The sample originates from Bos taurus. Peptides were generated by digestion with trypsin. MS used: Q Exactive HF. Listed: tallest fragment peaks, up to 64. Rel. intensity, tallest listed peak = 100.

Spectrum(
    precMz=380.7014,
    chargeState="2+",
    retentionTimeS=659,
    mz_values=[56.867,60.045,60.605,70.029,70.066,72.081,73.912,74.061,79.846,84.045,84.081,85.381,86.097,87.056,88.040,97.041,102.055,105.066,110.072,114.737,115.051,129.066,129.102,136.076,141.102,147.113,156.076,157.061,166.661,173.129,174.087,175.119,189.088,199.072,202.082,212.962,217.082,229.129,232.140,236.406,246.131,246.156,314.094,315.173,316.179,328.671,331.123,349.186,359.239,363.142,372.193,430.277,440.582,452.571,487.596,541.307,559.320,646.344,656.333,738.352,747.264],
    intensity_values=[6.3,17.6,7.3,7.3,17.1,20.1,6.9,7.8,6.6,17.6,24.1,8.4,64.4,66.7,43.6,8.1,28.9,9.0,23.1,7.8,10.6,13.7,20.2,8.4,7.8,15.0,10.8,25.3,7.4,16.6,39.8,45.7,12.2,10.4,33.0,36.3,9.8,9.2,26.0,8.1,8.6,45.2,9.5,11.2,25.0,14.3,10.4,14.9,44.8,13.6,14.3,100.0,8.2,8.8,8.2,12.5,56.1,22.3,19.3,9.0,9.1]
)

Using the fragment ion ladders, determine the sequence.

Given a precursor m/z of 380.7014 and a charge of 2+, the neutral mass equals 759.388 Da.

From the C-terminus, the y series, with water plus one proton (19.018) as its origin:
y1 175.119: +156.101 = R
y2 246.156: +71.037 = A
y3 359.239: +113.083 = L/I
y4 430.277: +71.038 = A
y5 559.320: +129.043 = E
Remainder from the last y ion to MH+: 201.08 = tentatively N + S, order unknown

b series, read from the N-terminus, starting from a proton (1.007):
b2 202.082: +201.075 = tentatively N + S, order unknown
b3 331.123: +129.041 = E

Combined: [gap 201.075]EALAR. These steps give only the mass of each gap. Any L could be I.

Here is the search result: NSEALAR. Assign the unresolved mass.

The gap of 201.075 is NS, calculated 201.075.
The whole peptide comes to 759.388 Da, against 759.388 measured.

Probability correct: 0.99
Fragment assignments:
imm. S: 60.045
imm. E-H2O: 84.045
imm. L/I: 86.097
a1: 87.056
imm. E: 102.055
a2: 174.087
y1: 175.119
int(SE-CO): 189.088
int(SE-H2O): 199.072
b2: 202.082
int(SE): 217.082
y2-NH3: 229.129
y2: 246.156
b3-NH3: 314.094
b3: 331.123
y3: 359.239
y4: 430.277
y5-H2O: 541.307
y5: 559.320